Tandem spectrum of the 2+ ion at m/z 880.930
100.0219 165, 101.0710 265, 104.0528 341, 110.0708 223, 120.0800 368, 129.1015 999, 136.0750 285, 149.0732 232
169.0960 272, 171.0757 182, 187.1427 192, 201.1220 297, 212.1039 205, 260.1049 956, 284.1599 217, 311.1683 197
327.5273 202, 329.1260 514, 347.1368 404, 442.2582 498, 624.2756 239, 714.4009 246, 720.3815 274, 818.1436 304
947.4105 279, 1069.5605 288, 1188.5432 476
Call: MQSLIAGISYDNFSSK
Match confidence: 0.90
PTMs: none
Chemical formula: C77H121N19O26S
Calculated monoisotopic mass: 1759.8451 Da
Share of listed intensity explained: 54%
Backbone bonds with an ion: 4 of 15
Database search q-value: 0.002
Order taken from the database: M1-Q2, A6-I8, S9-K16
Peak identities: 129.1015 -> y1-18 | 260.1049 -> b2 | 329.1260 -> b3-18 | 1188.5432 -> y11 | 347.1368 -> b3 | 120.0800 -> immonium F | 104.0528 -> immonium M | 136.0750 -> immonium Y | 947.4105 -> y8 | 101.0710 -> immonium Q

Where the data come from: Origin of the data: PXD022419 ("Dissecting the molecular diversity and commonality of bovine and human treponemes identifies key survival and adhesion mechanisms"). The sample: material: cell pellet. The protease used was trypsin. The spectra were recorded on Q Exactive.